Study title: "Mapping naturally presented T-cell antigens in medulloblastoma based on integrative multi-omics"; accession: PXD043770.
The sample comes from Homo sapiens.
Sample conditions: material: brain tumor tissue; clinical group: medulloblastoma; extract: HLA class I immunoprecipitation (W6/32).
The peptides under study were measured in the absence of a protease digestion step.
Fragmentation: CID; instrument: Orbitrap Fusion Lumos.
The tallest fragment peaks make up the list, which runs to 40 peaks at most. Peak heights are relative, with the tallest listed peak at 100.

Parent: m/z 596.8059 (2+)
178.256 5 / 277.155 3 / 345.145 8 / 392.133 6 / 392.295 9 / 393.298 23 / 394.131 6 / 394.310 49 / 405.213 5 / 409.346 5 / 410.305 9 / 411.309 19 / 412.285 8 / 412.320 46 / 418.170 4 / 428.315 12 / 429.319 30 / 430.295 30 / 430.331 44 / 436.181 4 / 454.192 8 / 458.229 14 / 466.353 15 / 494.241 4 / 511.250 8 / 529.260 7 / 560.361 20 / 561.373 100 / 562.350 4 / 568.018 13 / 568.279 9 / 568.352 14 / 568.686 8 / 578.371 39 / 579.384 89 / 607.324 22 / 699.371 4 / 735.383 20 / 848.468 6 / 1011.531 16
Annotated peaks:
345.145  y(2)
458.229  y(3)
494.241  b(4)
568.279  y(4)-H2O
607.324  b(5)
699.371  y(5)
735.383  b(6)
848.468  b(7)
1011.531  b(8)
Possible peptides:
1) AFQFLQLYY | 90%
Calculated mass: 1191.5964 Da
Error: +0.7 ppm
Bond coverage: 5 of 8
Protein match: Cyclin-G1 (CCNG1, P51959)
Taxon: Homo sapiens
Observed mass: 1191.597 Da
Residues whose order the peaks leave open: A1-F4